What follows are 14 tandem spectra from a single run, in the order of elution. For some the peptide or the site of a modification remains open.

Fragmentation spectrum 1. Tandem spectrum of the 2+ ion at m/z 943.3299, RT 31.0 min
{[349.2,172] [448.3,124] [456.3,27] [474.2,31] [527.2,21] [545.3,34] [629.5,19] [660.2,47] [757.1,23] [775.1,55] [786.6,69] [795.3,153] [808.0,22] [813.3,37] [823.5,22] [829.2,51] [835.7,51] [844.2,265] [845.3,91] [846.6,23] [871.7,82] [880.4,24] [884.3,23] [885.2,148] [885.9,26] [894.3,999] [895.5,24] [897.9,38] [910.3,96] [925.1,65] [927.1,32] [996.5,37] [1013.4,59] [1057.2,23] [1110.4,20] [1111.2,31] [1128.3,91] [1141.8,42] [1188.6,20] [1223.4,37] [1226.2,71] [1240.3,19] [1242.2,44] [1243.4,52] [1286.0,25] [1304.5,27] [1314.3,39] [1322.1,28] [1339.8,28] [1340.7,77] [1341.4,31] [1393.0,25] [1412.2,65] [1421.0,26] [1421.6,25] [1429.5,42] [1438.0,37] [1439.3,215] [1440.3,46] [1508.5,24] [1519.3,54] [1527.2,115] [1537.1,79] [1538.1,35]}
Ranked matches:
1) VVC(cam)DADDS(ph)DS(ph)DVVSDK - secure
Labelled peaks:
y3	349.2
y4	448.3
b4	474.2
b5-H2O	527.2
b5	545.3
b6	660.2
b7-H2O	757.1
b7	775.1
y14-H3PO4 2+	795.3
y7	829.2
b8-H3PO4 or y14 2+	844.2
y15-H2O 2+ or y15-NH3 2+	885.2
parent-H3PO4 2+	894.3
y9-H3PO4	1013.4
b9	1057.2
y9	1111.2
y10-H3PO4	1128.3
y10	1226.2
y11-H3PO4	1243.4
y12-H3PO4	1314.3
y11	1341.4
y12	1412.2
y13-H3PO4	1429.5
b13-H3PO4	1439.3
b13-H3PO4 isotope	1440.3
b13-H2O	1519.3
y13	1527.2
b13	1537.1
b13 isotope	1538.1

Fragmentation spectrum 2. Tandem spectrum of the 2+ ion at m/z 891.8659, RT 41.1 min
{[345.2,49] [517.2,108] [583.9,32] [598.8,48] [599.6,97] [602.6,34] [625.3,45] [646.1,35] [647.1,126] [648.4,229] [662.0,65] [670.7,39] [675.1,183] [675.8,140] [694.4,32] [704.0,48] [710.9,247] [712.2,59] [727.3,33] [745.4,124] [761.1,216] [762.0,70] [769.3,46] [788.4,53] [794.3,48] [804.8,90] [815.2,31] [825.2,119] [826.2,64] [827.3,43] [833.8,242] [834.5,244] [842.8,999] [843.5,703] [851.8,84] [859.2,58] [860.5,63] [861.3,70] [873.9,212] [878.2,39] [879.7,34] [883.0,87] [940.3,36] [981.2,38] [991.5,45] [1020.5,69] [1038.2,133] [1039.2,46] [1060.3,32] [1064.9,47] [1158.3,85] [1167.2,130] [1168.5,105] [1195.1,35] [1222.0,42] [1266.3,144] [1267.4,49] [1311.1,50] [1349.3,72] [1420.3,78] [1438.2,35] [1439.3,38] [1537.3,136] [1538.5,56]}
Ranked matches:
1) (ac)-SDQDHS(ph)MDEVTAVVK - secure
Labelled peaks:
y3	345.2
y5	517.2
y11 2+	648.4
b12-H3PO4 2+	670.7
y7-H2O	727.3
y7	745.4
b7-H3PO4	825.2
b7-H3PO4 isotope	826.2
parent-H3PO4 2+	842.8
y8	860.5
parent-H2O 2+	883.0
b8-H3PO4	940.3
y9	991.5
b8	1038.2
b8 isotope	1039.2
y10-H3PO4	1060.3
y10	1158.3
b9	1167.2
b10	1266.3
b10 isotope	1267.4
b11-H2O	1349.3
b12-H2O	1420.3
b13	1537.3

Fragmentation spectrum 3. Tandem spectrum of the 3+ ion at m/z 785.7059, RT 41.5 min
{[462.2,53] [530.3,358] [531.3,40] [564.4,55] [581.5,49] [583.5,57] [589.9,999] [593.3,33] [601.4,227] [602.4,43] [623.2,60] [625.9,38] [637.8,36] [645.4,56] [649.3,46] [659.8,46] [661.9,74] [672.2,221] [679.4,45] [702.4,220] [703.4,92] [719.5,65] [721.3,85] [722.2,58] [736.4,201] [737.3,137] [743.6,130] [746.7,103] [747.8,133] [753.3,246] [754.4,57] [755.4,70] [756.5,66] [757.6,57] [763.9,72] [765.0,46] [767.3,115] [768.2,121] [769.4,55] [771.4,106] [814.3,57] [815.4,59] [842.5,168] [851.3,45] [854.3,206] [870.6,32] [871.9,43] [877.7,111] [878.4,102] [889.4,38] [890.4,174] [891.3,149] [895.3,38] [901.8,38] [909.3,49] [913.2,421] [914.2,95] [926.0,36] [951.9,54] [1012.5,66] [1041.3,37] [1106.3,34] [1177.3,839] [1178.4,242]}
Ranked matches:
1) (ac)-S(ph)EAARDLSPGAPPAVAAAAPEER - uncertain
2) (ac)-SEAARDLS(ph)PGAPPAVAAAAPEER - uncertain
Positional isomers that this scan does not fully resolve.
Labelled peaks for the first candidate:
y4	530.3
y4 isotope	531.3
y12 2+	589.9
y5	601.4
y5 isotope	602.4
y6	672.2
y15 2+	702.4
parent-H3PO4 3+	753.3
b7-H3PO4	767.3
b15 2+	771.4
y8	814.3
b17 2+	842.5
b8-H3PO4	854.3
b18 2+	877.7
y9 or b19 2+	913.2
b10	1106.3
b11	1177.3
b11 isotope	1178.4

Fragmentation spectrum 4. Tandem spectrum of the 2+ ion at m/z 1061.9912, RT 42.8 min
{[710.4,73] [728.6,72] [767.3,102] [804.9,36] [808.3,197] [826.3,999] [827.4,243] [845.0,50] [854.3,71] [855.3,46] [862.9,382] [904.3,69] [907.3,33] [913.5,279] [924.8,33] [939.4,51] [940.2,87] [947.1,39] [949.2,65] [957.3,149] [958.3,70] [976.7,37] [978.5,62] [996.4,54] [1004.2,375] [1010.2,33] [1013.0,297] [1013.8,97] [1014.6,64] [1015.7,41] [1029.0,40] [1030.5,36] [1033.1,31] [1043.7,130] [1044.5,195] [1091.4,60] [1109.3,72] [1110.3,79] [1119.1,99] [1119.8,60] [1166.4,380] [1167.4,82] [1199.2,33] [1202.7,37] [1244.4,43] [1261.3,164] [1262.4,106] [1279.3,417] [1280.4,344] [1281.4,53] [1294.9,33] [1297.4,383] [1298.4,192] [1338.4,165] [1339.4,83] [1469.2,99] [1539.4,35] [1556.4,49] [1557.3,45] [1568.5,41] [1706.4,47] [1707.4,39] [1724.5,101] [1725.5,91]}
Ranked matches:
1) LLATPASMGDGPSVPSSSS(ph)PGK - favoured
2) LLATPASMGDGPSVPSSS(ph)SPGK - outside chance
3) LLATPASMGDGPSVPS(ph)SSSPGK - outside chance
4) LLATPASMGDGPSVPSS(ph)SSPGK - outside chance
Positional isomers that this scan does not fully resolve.
Labelled peaks for the first candidate:
b8-H2O	767.3
y8-H2O	808.3
y8	826.3
y18 2+	862.9
y9-H2O	907.3
y19 2+	913.5
b10-H2O	939.4
b10	957.3
b10 isotope	958.3
b11-H2O	996.4
parent-H3PO4 2+	1013.0
y11-H2O	1091.4
y11	1109.3
y12	1166.4
y12 isotope	1167.4
b14	1297.4
b14 isotope	1298.4
y14	1338.4
y14 isotope	1339.4
y15	1469.2
y16-NH3	1539.4
y16	1556.4
y16 isotope	1557.3
b17	1568.5
y18	1724.5
y18 isotope	1725.5

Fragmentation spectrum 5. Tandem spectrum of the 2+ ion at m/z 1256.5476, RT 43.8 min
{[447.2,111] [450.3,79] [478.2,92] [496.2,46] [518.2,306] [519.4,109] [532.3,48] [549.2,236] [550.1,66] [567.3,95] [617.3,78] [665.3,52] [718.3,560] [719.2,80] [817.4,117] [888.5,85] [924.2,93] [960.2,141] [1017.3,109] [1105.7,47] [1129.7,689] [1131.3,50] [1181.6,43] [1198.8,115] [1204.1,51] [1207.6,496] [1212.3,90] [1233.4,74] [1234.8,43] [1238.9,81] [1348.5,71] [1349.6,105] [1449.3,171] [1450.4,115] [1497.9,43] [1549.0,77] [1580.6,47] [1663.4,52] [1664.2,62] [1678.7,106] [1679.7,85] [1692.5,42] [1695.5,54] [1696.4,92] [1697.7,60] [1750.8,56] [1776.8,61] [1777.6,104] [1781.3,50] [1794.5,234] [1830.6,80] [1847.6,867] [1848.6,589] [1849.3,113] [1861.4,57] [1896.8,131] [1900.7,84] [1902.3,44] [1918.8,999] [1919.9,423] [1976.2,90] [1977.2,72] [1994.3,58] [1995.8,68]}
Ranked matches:
1) SS(ph)PEIAPSDVTDESEAVTVAGNEK - uncertain
2) S(ph)SPEIAPSDVTDESEAVTVAGNEK - uncertain
Positional isomers that this scan does not fully resolve.
Labelled peaks for the first candidate:
y4	447.2
b5-H3PO4	496.2
y5	518.2
y5 isotope	519.4
b6-H3PO4	567.3
y6	617.3
b6	665.3
y7	718.3
y7 isotope	719.2
y8	817.4
y9	888.5
y19 2+	960.2
y10	1017.3
y22 2+	1129.7
b12-H3PO4	1181.6
y23-H2O 2+	1204.1
parent-H3PO4 2+	1207.6
y12	1233.4
y13	1348.5
b16	1695.5
y17	1750.8
b17-H2O	1776.8
b17	1794.5
y18	1847.6
y18 isotope	1848.6
b19-H3PO4	1896.8
y19-H2O	1900.7
y19	1918.8
y19 isotope	1919.9

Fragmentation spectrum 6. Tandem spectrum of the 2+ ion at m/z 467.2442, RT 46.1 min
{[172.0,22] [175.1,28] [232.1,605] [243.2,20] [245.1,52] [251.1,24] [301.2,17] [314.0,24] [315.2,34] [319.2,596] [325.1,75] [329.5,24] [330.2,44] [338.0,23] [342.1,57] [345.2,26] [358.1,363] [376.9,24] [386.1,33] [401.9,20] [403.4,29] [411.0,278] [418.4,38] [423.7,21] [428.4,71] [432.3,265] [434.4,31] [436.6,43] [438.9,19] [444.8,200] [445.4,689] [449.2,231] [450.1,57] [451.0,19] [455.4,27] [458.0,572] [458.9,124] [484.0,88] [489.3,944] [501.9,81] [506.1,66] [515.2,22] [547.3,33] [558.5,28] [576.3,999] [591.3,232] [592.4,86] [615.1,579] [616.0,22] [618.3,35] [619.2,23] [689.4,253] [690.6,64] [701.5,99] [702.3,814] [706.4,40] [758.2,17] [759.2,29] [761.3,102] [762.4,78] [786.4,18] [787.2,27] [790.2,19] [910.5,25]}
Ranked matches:
1) (ac)-AMISGLSGR - secure
Labelled peaks:
y1	175.1
y2	232.1
b2	245.1
y3-H2O	301.2
y3	319.2
a3	330.2
y7 2+	345.2
b3	358.1
y8 2+	411.0
y4	432.3
b4	445.4
parent-H2O 2+	458.0
b5-H2O	484.0
y5	489.3
y6	576.3
b6	615.1
b6 isotope	616.0
y7	689.4
y7 isotope	690.6
b7	702.3
b8	759.2

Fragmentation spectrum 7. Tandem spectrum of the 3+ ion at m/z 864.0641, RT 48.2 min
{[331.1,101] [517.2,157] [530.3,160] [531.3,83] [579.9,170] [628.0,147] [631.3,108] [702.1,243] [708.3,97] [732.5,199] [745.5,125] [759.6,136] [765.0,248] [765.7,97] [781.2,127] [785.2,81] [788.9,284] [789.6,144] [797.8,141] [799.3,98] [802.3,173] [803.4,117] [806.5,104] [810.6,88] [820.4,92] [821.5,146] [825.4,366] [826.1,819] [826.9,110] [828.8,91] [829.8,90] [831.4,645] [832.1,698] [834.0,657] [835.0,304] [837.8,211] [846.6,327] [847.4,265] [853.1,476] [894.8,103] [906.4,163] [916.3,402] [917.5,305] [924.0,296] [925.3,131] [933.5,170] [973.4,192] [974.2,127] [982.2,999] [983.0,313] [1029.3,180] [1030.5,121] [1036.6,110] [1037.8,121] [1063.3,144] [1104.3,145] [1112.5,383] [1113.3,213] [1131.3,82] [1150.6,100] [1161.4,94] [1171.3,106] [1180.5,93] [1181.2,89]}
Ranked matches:
1) SLS(ph)PYPKAPS(ph)PEFLNGNNSVVGR - probable
2) S(ph)LSPYPKAPS(ph)PEFLNGNNSVVGR - outside chance
Positional isomers that this scan does not fully resolve.
Labelled peaks for the first candidate:
y3	331.1
y5	517.2
b5	628.0
y6	631.3
b13 2+	781.2
y14 2+ or y8-NH3	785.2
b14-H3PO4 2+	788.9
y8	802.3
y16-H3PO4 2+	820.4
parent-H3PO4 3+	831.4
y15 2+	834.0
b14 2+	837.8
b7	853.1
b15 2+	894.8
y9	916.3
y17 2+	933.5
y18 2+	982.2
y10	1029.3
y19 2+	1063.3
y20 2+	1112.5

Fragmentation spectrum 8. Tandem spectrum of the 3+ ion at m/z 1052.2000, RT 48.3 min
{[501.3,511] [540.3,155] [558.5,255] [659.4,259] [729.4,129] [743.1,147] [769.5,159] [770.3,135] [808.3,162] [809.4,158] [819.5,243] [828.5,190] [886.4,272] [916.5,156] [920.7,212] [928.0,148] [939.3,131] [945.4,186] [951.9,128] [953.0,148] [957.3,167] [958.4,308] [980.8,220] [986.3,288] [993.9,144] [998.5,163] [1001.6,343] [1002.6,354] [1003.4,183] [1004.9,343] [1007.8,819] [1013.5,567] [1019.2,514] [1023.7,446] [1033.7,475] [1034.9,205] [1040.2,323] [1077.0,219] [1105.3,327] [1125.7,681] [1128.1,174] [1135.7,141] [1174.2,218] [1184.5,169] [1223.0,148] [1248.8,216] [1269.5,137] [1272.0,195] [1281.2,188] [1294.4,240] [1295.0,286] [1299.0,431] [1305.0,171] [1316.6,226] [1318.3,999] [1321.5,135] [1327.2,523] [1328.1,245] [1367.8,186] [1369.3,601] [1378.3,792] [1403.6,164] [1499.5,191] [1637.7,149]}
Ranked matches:
1) S(ph)PGVQPQLVLGGSAQPASLGTATAVQTGTPQR - probable
2) SPGVQPQLVLGGS(ph)AQPASLGTATAVQTGTPQR - outside chance
Positional isomers that this scan does not fully resolve.
Labelled peaks for the first candidate:
y4	501.3
y5-H2O	540.3
y5 or b12-H3PO4 2+	558.5
y6	659.4
y7-H2O	769.5
y17-H2O 2+	819.5
y17 2+	828.5
y8	886.4
y19 2+	928.0
y9	957.3
b9	986.3
b10-H3PO4	1001.6
b21 2+	1013.5
parent-H3PO4 3+	1019.2
b22-H2O 2+	1040.2
b25 2+	1184.5
b26 2+	1248.8
b27 2+	1299.0
y28 2+	1367.8
b29-H2O 2+	1369.3
b29 2+	1378.3

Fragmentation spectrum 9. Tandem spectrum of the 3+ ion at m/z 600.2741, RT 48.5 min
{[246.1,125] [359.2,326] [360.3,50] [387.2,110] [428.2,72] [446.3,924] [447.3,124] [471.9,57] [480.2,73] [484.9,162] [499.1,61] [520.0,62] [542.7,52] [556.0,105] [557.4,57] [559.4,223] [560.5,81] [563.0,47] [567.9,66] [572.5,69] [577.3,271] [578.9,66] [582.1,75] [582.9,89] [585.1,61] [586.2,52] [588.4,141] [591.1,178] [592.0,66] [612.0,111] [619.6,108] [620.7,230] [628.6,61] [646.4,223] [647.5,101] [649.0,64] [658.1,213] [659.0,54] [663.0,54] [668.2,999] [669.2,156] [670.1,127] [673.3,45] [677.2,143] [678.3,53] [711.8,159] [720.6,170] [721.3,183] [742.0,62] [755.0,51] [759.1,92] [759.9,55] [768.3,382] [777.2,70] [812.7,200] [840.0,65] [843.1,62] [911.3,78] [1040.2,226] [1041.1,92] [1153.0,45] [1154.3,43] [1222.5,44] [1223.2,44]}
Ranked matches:
1) ST(ph)SEPEEAELSLSLAR - outside chance
2) S(ph)TSEPEEAELSLSLAR - outside chance
3) STS(ph)EPEEAELSLSLAR - outside chance
Positional isomers that this scan does not fully resolve.
Labelled peaks for the first candidate:
y2	246.1
y3	359.2
y3 isotope	360.3
b4-H3PO4	387.2
y4-H2O	428.2
y4	446.3
y4 isotope	447.3
y9 2+	480.2
y5	559.4
y5 isotope	560.5
b10 2+	577.3
b5	582.1
b11-H2O 2+	612.0
b11 2+	620.7
y6	646.4
y6 isotope	647.5
y12-H2O 2+	649.0
y12 2+	658.1
b12-H2O 2+	668.2
b12 2+	677.2
b13-H2O 2+	711.8
b13 2+	721.3
b14-H2O 2+	768.3
b15 2+	812.7
b8	911.3
b9	1040.2
b9 isotope	1041.1
b11-H2O	1222.5

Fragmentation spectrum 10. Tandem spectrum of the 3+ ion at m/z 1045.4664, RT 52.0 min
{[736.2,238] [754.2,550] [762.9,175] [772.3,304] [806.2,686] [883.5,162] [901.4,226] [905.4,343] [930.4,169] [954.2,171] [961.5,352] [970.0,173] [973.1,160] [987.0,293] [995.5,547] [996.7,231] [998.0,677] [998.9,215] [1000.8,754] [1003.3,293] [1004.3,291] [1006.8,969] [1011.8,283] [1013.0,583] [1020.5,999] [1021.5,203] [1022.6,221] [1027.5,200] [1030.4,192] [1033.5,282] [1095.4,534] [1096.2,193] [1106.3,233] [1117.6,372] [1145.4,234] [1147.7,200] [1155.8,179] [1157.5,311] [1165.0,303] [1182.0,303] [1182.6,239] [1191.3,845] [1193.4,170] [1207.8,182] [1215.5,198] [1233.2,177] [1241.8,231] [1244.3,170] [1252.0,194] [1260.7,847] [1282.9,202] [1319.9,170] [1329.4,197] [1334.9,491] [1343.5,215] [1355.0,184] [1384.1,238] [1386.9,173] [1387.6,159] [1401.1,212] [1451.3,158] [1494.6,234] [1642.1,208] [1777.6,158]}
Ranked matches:
1) GSDELLSGSVLSS(ph)PNSNMSGMVVTANGNDSK - uncertain
2) GSDELLSGSVLSSPNSNMS(ph)GMVVTANGNDSK - outside chance
Positional isomers that this scan does not fully resolve.
Labelled peaks for the first candidate:
y15 2+	762.9
y8 or y16 2+	806.2
y9	905.4
y19 2+	995.5
b20 2+	1000.8
parent-H3PO4 3+	1013.0
y21 2+	1095.4
b12	1145.4
b23 2+	1165.0
b24 2+	1215.5
y25 2+	1260.7
b29 2+	1451.3
b30 2+	1494.6

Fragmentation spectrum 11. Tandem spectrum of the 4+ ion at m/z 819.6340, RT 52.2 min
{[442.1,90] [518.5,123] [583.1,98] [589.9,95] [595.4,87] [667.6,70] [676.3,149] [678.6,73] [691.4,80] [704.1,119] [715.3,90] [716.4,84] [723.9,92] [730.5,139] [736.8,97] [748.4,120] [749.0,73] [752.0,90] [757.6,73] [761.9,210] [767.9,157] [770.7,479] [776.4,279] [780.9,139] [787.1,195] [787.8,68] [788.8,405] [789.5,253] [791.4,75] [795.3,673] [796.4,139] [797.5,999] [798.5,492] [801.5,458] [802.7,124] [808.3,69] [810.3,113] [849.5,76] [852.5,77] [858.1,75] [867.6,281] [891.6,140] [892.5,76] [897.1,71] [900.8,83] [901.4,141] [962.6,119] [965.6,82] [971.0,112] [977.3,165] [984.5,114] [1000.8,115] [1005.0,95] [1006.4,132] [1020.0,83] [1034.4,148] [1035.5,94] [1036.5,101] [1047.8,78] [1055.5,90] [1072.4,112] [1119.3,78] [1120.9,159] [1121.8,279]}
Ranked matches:
1) APTTALPQGVVMAAS(ph)PGSLHS(ph)PQQLAEEATR - favoured
2) APTTALPQGVVMAAS(ph)PGS(ph)LHSPQQLAEEATR - outside chance
Positional isomers that this scan does not fully resolve.
Labelled peaks for the first candidate:
b5	442.1
y6	676.3
b16 2+	787.1
y7	789.5
parent-H3PO4 4+	795.3
b18-H3PO4 2+	810.3
y18 2+	1020.0
y19 2+	1055.5

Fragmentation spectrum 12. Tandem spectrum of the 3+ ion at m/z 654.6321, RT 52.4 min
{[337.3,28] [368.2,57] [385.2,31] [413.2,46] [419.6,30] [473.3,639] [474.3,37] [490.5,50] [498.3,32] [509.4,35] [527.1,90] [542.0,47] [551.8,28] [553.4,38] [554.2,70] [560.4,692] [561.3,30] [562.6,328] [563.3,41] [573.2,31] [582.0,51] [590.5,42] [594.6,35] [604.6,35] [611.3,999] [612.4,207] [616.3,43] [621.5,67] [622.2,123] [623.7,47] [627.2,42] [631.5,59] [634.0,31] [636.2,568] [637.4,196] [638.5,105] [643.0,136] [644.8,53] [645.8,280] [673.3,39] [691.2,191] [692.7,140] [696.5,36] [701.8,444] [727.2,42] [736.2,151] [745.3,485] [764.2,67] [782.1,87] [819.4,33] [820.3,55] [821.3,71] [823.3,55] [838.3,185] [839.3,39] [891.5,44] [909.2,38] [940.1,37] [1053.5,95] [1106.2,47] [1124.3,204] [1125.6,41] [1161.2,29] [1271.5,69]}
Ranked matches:
1) S(ph)QSQASLTGLAFMSPSNR - uncertain
2) SQS(ph)QASLTGLAFMSPSNR - outside chance
3) SQSQAS(ph)LTGLAFMSPSNR - outside chance
Positional isomers that this scan does not fully resolve.
Labelled peaks for the first candidate:
b4-H3PO4	413.2
y4	473.3
y4 isotope	474.3
b10 2+	527.1
y5	560.4
y5 isotope	561.3
b11 2+	562.6
b5	582.0
parent-H3PO4 3+	622.2
b12 2+	636.2
y6-H2O	673.3
y6	691.2
b13-H2O 2+	692.7
b14-H3PO4 2+	696.5
b13 2+	701.8
b14-H2O 2+	736.2
b14 2+	745.3
b7-H2O	764.2
b7 or y15-NH3 2+	782.1
y7-H2O	820.3
y7-NH3	821.3
y7	838.3
y7 isotope	839.3
y8	909.2
b10	1053.5
b11	1124.3
b12	1271.5

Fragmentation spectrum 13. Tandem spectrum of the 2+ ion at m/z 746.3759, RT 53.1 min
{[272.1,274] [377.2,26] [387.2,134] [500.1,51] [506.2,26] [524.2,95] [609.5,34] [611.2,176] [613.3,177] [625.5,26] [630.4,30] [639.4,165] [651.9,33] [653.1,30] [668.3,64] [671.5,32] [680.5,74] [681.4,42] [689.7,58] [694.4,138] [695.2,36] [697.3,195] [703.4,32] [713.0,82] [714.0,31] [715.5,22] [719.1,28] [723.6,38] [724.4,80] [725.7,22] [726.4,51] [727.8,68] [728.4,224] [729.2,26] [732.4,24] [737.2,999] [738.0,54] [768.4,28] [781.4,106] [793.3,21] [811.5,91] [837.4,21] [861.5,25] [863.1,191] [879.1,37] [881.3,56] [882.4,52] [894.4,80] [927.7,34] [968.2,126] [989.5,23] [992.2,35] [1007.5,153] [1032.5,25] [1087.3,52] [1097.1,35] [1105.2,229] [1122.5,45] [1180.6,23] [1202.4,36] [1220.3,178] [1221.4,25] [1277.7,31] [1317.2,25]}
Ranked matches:
1) S(ph)PTSAELLLIDPR - favoured
2) SPT(ph)SAELLLIDPR - outside chance
Positional isomers that this scan does not fully resolve.
Labelled peaks for the first candidate:
y2	272.1
y3	387.2
y4	500.1
b5-H2O	506.2
b5	524.2
y5	613.3
b7-H3PO4	668.3
parent-H3PO4 2+	697.3
y6	726.4
parent-H2O 2+	737.2
b8-H3PO4	781.4
b9-H3PO4	894.4
b10-H3PO4	1007.5
b11-H3PO4	1122.5
b11-H2O	1202.4

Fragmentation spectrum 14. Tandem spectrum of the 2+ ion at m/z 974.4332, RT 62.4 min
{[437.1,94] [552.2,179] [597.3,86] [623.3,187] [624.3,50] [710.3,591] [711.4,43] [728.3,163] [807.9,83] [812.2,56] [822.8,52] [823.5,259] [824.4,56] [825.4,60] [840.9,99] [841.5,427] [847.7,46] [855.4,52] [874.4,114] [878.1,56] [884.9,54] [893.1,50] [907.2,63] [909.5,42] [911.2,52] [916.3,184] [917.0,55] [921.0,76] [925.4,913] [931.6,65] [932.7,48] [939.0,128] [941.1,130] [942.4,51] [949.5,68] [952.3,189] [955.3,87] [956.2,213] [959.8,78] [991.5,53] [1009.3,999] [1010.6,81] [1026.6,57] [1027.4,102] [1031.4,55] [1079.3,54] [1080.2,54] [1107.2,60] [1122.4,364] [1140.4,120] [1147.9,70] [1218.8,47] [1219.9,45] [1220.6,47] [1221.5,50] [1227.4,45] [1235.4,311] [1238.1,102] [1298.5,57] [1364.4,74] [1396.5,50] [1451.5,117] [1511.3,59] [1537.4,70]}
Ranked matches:
1) SLS(ph)ESELIGELSADFDR - favoured
2) SLSES(ph)ELIGELSADFDR - outside chance
3) S(ph)LSESELIGELSADFDR - outside chance
Positional isomers that this scan does not fully resolve.
Labelled peaks for the first candidate:
y3	437.1
y4	552.2
y5	623.3
y5 isotope	624.3
y6	710.3
y6 isotope	711.4
b7-H3PO4	728.3
y7	823.5
y7 isotope	824.4
y15-H3PO4 2+	825.4
b8-H3PO4	841.5
y15 2+	874.4
a8	911.2
parent-H3PO4 2+	925.4
y8	952.3
y9	1009.3
b10-H3PO4	1027.4
y10	1122.4
b11-H3PO4	1140.4
b12-H3PO4	1227.4
y11	1235.4
b13-H3PO4	1298.5
b13	1396.5
y13	1451.5

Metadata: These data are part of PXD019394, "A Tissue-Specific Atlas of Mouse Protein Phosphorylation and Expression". The sample is from Mus musculus. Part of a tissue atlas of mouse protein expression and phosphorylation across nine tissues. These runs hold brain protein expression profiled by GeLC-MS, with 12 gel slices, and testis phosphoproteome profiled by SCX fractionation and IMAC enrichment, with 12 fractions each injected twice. The proteins underwent trypsin digestion. Measured on LTQ Orbitrap (CID). The fragment scans are low resolution (about ±0.5 m/z).